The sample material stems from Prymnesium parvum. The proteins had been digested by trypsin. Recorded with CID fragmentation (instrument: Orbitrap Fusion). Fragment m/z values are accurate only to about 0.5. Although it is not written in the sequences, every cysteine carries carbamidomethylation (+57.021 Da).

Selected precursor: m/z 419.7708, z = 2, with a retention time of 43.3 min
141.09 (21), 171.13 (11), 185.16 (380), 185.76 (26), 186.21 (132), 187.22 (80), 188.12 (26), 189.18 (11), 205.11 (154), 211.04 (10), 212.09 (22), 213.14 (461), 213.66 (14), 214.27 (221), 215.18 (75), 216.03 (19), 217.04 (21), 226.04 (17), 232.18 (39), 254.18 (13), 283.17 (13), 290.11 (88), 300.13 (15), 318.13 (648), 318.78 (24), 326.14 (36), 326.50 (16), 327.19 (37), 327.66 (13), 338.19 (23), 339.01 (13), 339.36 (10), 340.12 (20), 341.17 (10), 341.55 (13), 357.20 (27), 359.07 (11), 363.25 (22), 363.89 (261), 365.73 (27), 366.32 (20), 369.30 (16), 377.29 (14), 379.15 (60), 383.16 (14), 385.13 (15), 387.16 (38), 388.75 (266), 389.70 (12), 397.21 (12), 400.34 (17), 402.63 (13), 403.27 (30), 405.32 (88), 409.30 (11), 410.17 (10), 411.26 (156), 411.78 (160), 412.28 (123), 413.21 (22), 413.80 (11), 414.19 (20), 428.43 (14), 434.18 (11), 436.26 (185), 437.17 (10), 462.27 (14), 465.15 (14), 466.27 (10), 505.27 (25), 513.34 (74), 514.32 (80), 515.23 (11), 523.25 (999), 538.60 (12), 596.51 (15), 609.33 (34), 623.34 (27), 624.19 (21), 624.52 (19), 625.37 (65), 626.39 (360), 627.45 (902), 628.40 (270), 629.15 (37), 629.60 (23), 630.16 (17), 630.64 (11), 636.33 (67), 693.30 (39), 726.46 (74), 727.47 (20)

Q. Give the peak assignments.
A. [(213.14, "b2"), (185.16, "a2"), (626.39, "y6"), (412.28, "y4"), (513.34, "y5"), (609.33, "y6-NH3"), (363.25, "y7(2+)"), (413.21, "y4+i")]

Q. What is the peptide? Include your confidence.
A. LVLTPAPK (prob. 0.95)

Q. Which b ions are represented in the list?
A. b2.

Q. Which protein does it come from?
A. Cysteine synthase (AB1Y20_004784, A0AB34IZ40), residues 158 to 165.

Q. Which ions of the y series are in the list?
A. y4, y5, y6 and y7.